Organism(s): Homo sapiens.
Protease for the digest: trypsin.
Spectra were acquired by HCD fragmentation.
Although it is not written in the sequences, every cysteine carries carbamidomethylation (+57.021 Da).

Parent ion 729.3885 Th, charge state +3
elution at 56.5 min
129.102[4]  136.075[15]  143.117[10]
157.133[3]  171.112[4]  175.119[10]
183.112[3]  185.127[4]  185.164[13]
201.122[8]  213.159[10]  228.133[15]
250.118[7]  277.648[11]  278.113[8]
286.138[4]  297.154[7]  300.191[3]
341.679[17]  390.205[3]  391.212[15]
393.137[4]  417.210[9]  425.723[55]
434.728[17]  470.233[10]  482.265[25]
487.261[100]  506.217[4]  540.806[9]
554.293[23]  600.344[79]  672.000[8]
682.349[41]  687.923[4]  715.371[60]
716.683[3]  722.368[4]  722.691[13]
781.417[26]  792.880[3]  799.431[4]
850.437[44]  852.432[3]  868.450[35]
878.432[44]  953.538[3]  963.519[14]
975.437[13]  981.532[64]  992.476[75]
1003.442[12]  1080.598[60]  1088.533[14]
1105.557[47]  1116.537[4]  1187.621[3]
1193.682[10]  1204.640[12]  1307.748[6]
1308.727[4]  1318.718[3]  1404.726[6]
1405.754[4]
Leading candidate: [Acetyl]-GIDVQQVSLVINYDLPTNR
Reliability: 0.90
Precursor error: +2.6 ppm; Bond coverage: 9 of 18; Residues whose order the peaks leave open: G1-L9, T17-N18
Peak identities: 175.12 (y1) | 390.21 (y3) | 487.26 (y4) | 600.34 (y5) | 715.37 (y6) | 878.43 (y7) | 992.48 (y8) | 1105.56 (y9) | 1204.64 (y10) | 470.23 (y4-NH3) | 1088.53 (y9-NH3) | 185.13 (a2) | 183.11 (SL-H2O internal) | 185.16 (LV-CO internal) | 201.12 (SL internal) | 213.16 (LV internal) | 228.13 (VQ internal) | 250.12 (NY-CO internal) | 278.11 (NY internal) | 300.19 (VSL internal) | 393.14 (NYD internal) | 136.08 (imm. Y)